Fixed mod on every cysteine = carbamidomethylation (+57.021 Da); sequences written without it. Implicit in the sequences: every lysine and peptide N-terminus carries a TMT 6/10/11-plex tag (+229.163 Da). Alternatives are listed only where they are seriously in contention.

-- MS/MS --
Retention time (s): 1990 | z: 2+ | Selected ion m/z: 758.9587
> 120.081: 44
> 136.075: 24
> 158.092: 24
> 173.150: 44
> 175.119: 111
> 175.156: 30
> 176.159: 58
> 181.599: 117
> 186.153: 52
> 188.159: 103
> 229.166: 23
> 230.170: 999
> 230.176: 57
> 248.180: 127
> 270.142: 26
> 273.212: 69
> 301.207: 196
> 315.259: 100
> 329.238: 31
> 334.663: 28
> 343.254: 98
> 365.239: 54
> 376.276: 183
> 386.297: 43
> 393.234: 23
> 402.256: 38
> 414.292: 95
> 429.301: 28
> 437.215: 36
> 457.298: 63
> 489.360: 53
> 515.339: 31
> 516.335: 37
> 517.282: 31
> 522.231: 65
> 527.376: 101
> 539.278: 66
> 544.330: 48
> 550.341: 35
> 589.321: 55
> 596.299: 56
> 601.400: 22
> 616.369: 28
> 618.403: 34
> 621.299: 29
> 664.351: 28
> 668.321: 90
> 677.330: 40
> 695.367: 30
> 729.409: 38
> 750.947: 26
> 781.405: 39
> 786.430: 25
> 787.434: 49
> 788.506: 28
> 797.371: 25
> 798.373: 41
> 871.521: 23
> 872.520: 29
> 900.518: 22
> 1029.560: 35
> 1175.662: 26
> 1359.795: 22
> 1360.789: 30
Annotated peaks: 376.276: y1 +K; 489.360: y2 +I; 618.403: y3 +E; 788.506: y5 +GL; 343.254: b1 +I; 457.298: b2 +N; 544.330: b3 +S; 729.409: b5 +AN; 786.430: b6 +G; 315.259: a1; 429.301: a2; 516.335: a3; 230.170: intact tag
Plausible peptides:
1. INSANGLEIK (almost certain)
PTMs: only the fixed ones | Calculated monoisotopic mass: 1515.9026 Da | Mass error: +0.1 ppm | Bond coverage: 8 of 9 | Residues whose order the peaks leave open: A4-N5

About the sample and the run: The sample was obtained from Rattus norvegicus. Sample details: material: whole brain. The proteins underwent trypsin digestion. Precursors were fragmented using HCD; instrument: Orbitrap Fusion.